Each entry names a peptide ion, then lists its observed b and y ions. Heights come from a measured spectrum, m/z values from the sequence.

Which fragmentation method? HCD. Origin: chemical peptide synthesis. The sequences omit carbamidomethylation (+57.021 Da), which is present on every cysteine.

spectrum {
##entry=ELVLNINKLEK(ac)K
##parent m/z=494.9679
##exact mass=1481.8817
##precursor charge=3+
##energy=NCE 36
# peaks
147.113, 28 (y1)
243.134, 27 (b2)
317.218, 98 (y2)
344.224, 8 (y5 2+)
401.245, 26 (y6 2+)
446.261, 37 (y3)
457.787, 30 (y7 2+)
462.779, 28 (b8 2+)
514.809, 85 (y8 2+)
559.345, 73 (y4)
569.329, 6 (b5)
571.351, 84 (y9 2+)
620.885, 18 (y10 2+)
687.440, 41 (y5)
801.483, 100 (y6)
914.567, 36 (y7)
924.551, 5 (b8)
1028.610, 30 (y8)
1141.694, 4 (y9)
}

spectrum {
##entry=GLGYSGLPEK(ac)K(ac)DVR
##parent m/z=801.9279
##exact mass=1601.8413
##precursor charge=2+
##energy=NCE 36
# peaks
171.113, 10 (b2)
175.119, 11 (y1)
228.134, 10 (b3)
274.187, 18 (y2)
389.214, 5 (y3)
478.264, 13 (y7 2+)
559.320, 4 (y4)
729.425, 13 (y5)
858.468, 6 (y6)
955.521, 100 (y7)
1068.605, 5 (y8)
1125.626, 20 (y9)
1212.658, 26 (y10)
1432.743, 3 (y12)
}

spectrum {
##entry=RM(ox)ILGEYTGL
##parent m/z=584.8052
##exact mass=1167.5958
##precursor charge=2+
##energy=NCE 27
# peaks
132.102, 28 (y1)
189.123, 77 (y2)
290.171, 44 (y3)
358.692, 6 (b6 2+)
417.228, 8 (b3)
440.223, 9 (b7 2+)
453.234, 10 (y4)
490.747, 30 (b8 2+)
519.258, 5 (b9 2+)
530.312, 27 (b4)
587.333, 10 (b5)
639.298, 2 (y6)
716.376, 91 (b6)
752.383, 2 (y7)
879.439, 100 (b7)
980.487, 75 (b8)
1037.508, 40 (b9)
}

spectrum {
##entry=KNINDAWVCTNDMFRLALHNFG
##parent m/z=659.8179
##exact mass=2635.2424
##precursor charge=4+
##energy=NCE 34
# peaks
223.108, 14 (y2)
243.145, 5 (b2)
293.153, 2 (b5 2+)
328.672, 2 (b6 2+)
337.151, 11 (y3)
356.229, 11 (b3)
421.711, 14 (b7 2+)
470.272, 7 (b4)
471.246, 3 (b8 2+)
474.210, 35 (y4)
537.796, 2 (y9 2+)
551.261, 2 (b9 2+)
565.929, 8 (y14 3+)
585.299, 37 (b5)
587.294, 11 (y5)
603.316, 11 (y10 2+)
656.336, 100 (b6)
658.331, 15 (y6)
660.830, 14 (y11 2+)
717.851, 12 (y12 2+)
768.375, 34 (y13 2+)
842.416, 69 (b7)
848.390, 68 (y14 2+)
897.924, 23 (y15 2+)
927.516, 4 (y8)
941.484, 13 (b8)
990.964, 3 (y16 2+)
1074.584, 5 (y9)
1205.625, 4 (y10)
}

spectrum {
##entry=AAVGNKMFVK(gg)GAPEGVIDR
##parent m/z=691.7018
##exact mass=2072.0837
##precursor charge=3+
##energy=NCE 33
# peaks
143.081, 11 (b2)
175.119, 17 (y1)
242.150, 3 (b3)
290.146, 3 (y2)
299.171, 1 (b4)
393.211, 23 (y7 2+)
403.230, 5 (y3)
428.730, 2 (y8 2+)
502.298, 2 (y4)
541.309, 3 (b6)
559.320, 26 (y5)
672.350, 9 (b7)
688.362, 15 (y6)
785.415, 100 (y7)
786.404, 26 (b15 2+)
819.418, 11 (b8)
830.946, 2 (y14 2+)
856.452, 12 (y8)
913.474, 54 (y9)
916.478, 9 (y16 2+)
918.487, 11 (b9)
966.012, 4 (y17 2+)
1155.612, 10 (y10)
1254.680, 4 (y11)
1288.683, 3 (b12)
1401.749, 4 (y12)
1532.789, 2 (y13)
}

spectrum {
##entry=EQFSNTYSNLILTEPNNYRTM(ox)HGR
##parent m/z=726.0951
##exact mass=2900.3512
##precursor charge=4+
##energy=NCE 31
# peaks
175.119, 9 (y1)
232.140, 2 (y2)
258.108, 11 (b2)
369.199, 3 (y3)
405.177, 2 (b3)
421.200, 2 (y10 3+)
516.235, 2 (y4)
573.286, 1 (y14 3+)
582.770, 2 (y9 2+)
606.252, 2 (b5)
617.282, 1 (y5)
631.296, 52 (y10 2+)
695.818, 16 (y11 2+)
707.299, 13 (b6)
746.341, 74 (y12 2+)
773.384, 2 (y6)
802.884, 100 (y13 2+)
859.426, 43 (y14 2+)
870.363, 4 (b7)
915.968, 4 (y15 2+)
972.989, 4 (y16 2+)
1016.505, 6 (y17 2+)
1071.438, 6 (b9)
1184.522, 9 (b10)
}

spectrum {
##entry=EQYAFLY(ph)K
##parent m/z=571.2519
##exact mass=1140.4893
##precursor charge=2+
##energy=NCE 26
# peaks
147.113, 5 (y1)
258.108, 28 (b2)
390.142, 40 (y2)
421.172, 5 (b3)
442.701, 13 (y6 2+)
492.209, 2 (b4)
503.227, 66 (y3)
506.731, 2 (y7 2+)
650.295, 100 (y4)
721.332, 77 (y5)
884.395, 90 (y6)
}

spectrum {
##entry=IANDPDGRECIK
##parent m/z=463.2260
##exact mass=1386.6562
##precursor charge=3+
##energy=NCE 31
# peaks
147.113, 8 (y1)
185.128, 12 (b2)
260.197, 2 (y2)
299.171, 1 (b3)
381.700, 24 (y6 2+)
414.198, 2 (b4)
420.228, 2 (y3)
439.213, 2 (y7 2+)
487.740, 100 (y8 2+)
545.253, 12 (y9 2+)
602.275, 35 (y10 2+)
637.793, 63 (y11 2+)
762.393, 8 (y6)
877.420, 3 (y7)
974.472, 16 (y8)
1089.499, 2 (y9)
1128.474, 2 (b10)
}

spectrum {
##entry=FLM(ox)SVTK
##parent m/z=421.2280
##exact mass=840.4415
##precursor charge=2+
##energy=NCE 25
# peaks
147.113, 7 (y1)
248.160, 11 (y2)
261.160, 19 (b2)
347.229, 3 (y3)
347.694, 11 (y6 2+)
408.195, 4 (b3)
434.261, 18 (y4)
581.296, 100 (y5)
694.380, 39 (y6)
}